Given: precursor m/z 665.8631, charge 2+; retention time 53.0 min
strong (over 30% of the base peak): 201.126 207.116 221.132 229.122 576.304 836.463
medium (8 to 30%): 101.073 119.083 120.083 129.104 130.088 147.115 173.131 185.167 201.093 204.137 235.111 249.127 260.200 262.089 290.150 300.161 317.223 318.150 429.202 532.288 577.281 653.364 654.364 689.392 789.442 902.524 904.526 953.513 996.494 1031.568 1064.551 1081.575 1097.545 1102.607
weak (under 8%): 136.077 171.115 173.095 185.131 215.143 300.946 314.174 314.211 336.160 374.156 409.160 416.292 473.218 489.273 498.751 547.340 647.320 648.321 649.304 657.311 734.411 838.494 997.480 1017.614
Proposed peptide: DIAELNQMVIGK (99%)
Modifications: none | Cleavages seen: 9 of 11 | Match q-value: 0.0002 | From protein: DUF2207 domain-containing protein (CKN69_09655, A0A7Z8CX30) | Position in protein: 145-156 | Observed mass: 1329.712 Da | Residues whose order the peaks leave open: D1-I2, N6-Q7
Fragment matches: 101.073 = Imm-Q, 129.104 = y1-H2O, 130.088 = y1-NH3, 147.115 = y1, 201.126 = a2, 204.137 = y2, 229.122 = b2, 300.161 = b3, 314.174 = int(IAE), 317.223 = y3, 374.156 = int(NQM), 416.292 = y4, 429.202 = b4, 547.340 = y5, 789.442 = y7, 902.524 = y8, 996.494 = b9-H2O, 997.480 = b9-NH3, 1031.568 = y9, 1102.607 = y10
Probable co-eluting peptide: SFTC[Carbamidomethyl]FLSNDLK, charge 2, m/z 666.33; its peaks: 235.111 = b2, 260.200 = y2, 336.160 = b3, 489.273 = y4, 576.304 = y5, 689.392 = y6, 836.463 = y7, 1097.545 = y9

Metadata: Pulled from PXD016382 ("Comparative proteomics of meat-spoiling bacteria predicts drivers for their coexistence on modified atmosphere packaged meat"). Recorded for this sample: material: bacterial cells; medium: meat simulation medium; time: exponential growth phase. Protein digestion was performed with trypsin. Setup: Q Exactive HF-X, HCD.